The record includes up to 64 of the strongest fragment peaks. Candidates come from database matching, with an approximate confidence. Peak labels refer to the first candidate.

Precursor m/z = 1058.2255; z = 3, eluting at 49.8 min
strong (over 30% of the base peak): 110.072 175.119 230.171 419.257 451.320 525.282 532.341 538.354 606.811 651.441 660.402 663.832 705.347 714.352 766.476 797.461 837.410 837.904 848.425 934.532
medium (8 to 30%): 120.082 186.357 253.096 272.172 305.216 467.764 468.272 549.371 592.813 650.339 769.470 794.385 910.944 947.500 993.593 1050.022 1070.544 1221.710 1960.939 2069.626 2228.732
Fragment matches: 525.282 b6++, 705.347 b9-H2O++, 660.402 b3, 797.461 b4, 663.832 b8++, 538.354 y2, 837.904 b11-NH3++, 110.072 Imm-H, 451.320 y1, 837.410 b11-H2O++, 766.476 y4, 651.441 y3, 419.257 b1, 934.532 b5, 606.811 b7++, 714.352 b9++, 532.341 b2, 305.216 intact tag, 253.096 int. HD, 993.593 y6, 769.470 a4, 467.764 b5++, 1221.710 y8, 910.944 b12-H2O++, 120.082 Imm-F
Best candidate: (+304.21)-NLQHHDYNTYTFLDLNLDLSK(+304.21)
Confidence: firm
Runners-up: -
Mods: a TMTpro tag on the N-terminus and a TMTpro tag on K21 | Calculated mass: 3171.6486 Da | Precursor error: +1.9 ppm | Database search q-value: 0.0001 | Source protein: NADH dehydrogenase [ubiquinone] flavoprotein 3, mitochondrial (Ndufv3, Q8BK30) | Observed mass: 3171.655 Da | Order not shown by the fragments: Y10-L13, D14-L15, N16-L17

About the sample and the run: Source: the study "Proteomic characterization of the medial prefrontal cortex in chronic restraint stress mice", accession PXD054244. Origin (species): Mus musculus. Sample conditions: material: medial prefrontal cortex. Proteins were digested with trypsin. The mass spectrometer was Orbitrap Fusion Lumos.